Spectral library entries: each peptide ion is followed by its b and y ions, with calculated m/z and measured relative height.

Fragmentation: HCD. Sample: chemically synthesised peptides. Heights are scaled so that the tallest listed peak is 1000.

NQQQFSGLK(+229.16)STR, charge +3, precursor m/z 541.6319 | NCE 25
<pre>
175.119 (Intensität 120) "y1"
243.109 (Intensität 250) "b2"
276.167 (Intensität 10) "y2"
360.732 (Intensität 60) "y4^2+"
363.199 (Intensität 30) "y3"
371.167 (Intensität 70) "b3"
417.274 (Intensität 20) "y5^2+"
445.785 (Intensität 130) "y6^2+"
489.301 (Intensität 260) "y7^2+"
499.226 (Intensität 30) "b4"
562.835 (Intensität 440) "y8^2+"
626.864 (Intensität 550) "y9^2+"
646.294 (Intensität 10) "b5"
674.365 (Intensität 150) "b10^2+"
690.893 (Intensität 1000) "y10^2+"
754.923 (Intensität 20) "y11^2+"
</pre>

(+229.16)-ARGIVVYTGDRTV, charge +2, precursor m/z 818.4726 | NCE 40
<pre>
118.086 (Intensität 50) "y1"
219.134 (Intensität 180) "y2"
301.207 (Intensität 260) "b1"
375.235 (Intensität 1000) "y3"
413.279 (Intensität 300) "b6^2+"
457.308 (Intensität 220) "b2"
494.811 (Intensität 140) "b7^2+"
514.330 (Intensität 120) "b3"
545.335 (Intensität 90) "b8^2+"
547.283 (Intensität 60) "y5"
573.845 (Intensität 40) "b9^2+"
627.414 (Intensität 90) "b4"
631.359 (Intensität 530) "b10^2+"
648.331 (Intensität 90) "y6"
726.482 (Intensität 180) "b5"
759.933 (Intensität 160) "b12^2+"
811.394 (Intensität 160) "y7"
825.551 (Intensität 250) "b6"
910.463 (Intensität 120) "y8"
988.614 (Intensität 110) "b7"
1009.531 (Intensität 100) "y9"
1089.662 (Intensität 60) "b8"
1146.683 (Intensität 60) "b9"
1179.637 (Intensität 220) "y11"
1261.710 (Intensität 440) "b10"
</pre>

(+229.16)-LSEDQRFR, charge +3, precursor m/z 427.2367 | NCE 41
<pre>
175.119 (Intensität 460) "y1"
239.648 (Intensität 40) "y3^2+"
303.677 (Intensität 1000) "y4^2+"
322.187 (Intensität 520) "y2"
343.254 (Intensität 340) "b1"
361.191 (Intensität 40) "y5^2+"
430.286 (Intensität 300) "b2"
469.228 (Intensität 40) "y7^2+"
478.288 (Intensität 10) "y3"
479.761 (Intensität 20) "b6^2+"
559.329 (Intensität 150) "b3"
606.347 (Intensität 10) "y4"
674.356 (Intensität 220) "b4"
</pre>